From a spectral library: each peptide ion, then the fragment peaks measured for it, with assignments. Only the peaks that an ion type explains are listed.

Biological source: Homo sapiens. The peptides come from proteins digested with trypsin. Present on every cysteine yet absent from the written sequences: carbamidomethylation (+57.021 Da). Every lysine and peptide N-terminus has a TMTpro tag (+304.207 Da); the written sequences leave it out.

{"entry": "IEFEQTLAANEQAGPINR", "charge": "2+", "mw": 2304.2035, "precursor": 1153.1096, "ions": [[175.119, 37, "y(1)"], [272.135, 18, "y(2)-NH3"], [289.162, 10, "y(2)"], [305.214, 60, "cleaved tag"], [390.304, 68, "a(1)"], [418.299, 100, "b(1)"], [482.272, 8, "y(4)-NH3"], [499.299, 13, "y(4)"], [519.346, 11, "a(2)"], [539.293, 12, "y(5)-NH3"], [547.341, 66, "b(2)"], [556.320, 22, "y(5)"], [627.357, 16, "y(6)"], [666.415, 10, "a(3)"], [694.409, 19, "b(3)"], [755.416, 27, "y(7)"], [823.452, 24, "b(4)"], [884.459, 8, "y(8)"], [951.511, 15, "b(5)"], [998.501, 9, "y(9)"], [1034.548, 12, "b(6)-H2O"], [1052.561, 13, "b(6)"], [1069.540, 15, "y(10)"], [1140.576, 18, "y(11)"], [1253.659, 10, "y(12)"], [1354.708, 9, "y(13)"]]}
Reliability: firm, 99%